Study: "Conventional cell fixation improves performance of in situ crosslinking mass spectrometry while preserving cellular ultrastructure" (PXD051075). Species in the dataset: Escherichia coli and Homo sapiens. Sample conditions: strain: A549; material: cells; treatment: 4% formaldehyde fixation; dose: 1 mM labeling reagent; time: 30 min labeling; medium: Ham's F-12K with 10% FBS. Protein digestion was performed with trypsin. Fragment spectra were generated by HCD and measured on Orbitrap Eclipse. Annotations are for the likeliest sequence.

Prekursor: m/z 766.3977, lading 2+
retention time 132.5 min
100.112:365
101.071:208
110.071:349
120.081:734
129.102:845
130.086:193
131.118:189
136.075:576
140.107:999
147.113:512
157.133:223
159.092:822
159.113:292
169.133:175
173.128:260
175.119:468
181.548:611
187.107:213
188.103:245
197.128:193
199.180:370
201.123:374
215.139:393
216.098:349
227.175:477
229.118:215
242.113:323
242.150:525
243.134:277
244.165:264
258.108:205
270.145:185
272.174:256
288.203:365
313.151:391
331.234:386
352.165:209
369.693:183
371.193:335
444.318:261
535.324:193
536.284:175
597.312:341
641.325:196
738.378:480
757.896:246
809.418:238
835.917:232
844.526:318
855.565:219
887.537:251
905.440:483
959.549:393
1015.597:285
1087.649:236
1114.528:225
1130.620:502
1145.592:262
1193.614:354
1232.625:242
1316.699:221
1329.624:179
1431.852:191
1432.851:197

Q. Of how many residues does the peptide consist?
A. 12 residues.

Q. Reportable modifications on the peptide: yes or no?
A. Yes, namely carbamidomethylation on C5 and propionylation on K11.

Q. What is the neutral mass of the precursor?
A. In daltons, 1530.781, from (m/z − 1.00728) × 2.

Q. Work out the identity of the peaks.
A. 147.113 y1; 331.234 y2; 444.318 y3; 855.565 y7; 1015.597 y8; 1130.620 y9; 1316.699 y10; 216.098 b2; 129.102 y1-H2O; 130.086 y1-NH3; 188.103 a2; 101.071 imm. Q; 159.092 imm. W

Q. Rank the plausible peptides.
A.
  NTWDC(+57.02)GLQILK(+56.03)K [0.90]

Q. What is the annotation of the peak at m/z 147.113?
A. m/z 147.113 is assigned as y1, that is, the last residue (K), charge 1+.

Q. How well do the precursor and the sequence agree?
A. The error is -3.7 ppm, given a calculated m/z of 766.4005.

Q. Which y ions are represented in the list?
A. y1, y2, y3, y7, y8, y9 and y10.